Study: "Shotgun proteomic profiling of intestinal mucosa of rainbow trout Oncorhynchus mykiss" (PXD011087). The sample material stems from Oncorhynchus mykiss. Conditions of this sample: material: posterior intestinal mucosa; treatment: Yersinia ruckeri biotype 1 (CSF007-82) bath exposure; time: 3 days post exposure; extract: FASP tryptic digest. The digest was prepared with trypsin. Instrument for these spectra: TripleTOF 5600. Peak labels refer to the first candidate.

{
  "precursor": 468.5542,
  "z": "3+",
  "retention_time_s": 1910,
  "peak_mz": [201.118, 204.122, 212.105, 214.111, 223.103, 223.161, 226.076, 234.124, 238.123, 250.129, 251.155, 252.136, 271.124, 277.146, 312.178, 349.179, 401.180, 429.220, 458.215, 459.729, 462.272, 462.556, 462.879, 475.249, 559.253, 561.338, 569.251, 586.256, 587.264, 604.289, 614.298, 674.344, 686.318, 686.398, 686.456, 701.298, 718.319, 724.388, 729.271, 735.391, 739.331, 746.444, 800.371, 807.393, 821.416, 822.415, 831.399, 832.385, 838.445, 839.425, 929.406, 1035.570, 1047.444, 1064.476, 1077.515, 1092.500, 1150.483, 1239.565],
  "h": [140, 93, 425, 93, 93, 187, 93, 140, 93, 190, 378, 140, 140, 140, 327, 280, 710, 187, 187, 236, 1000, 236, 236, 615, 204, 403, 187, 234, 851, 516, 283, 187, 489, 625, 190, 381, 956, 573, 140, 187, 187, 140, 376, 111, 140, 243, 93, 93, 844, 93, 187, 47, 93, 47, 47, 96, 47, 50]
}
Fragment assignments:
312.178 → y(2)
475.249 → y(3)
238.123 → y(3)++
604.289 → y(4)
718.319 → y(5)
401.180 → b(3)
587.264 → b(4)
686.318 → b(5)
800.371 → b(6)
929.406 → b(7)
458.215 → y(3)-NH3
701.298 → y(5)-NH3
569.251 → b(4)-H2O
462.556 → parent-H2O+++
462.879 → parent-NH3+++
First choice: ERDWVNEYHR (confident)
Molecular formula: C61H86N20O19
Calculated mass: 1402.6378 Da
Precursor error: +2.1 ppm
Share of listed intensity explained: 40%
Cleavages seen: 6 of 9
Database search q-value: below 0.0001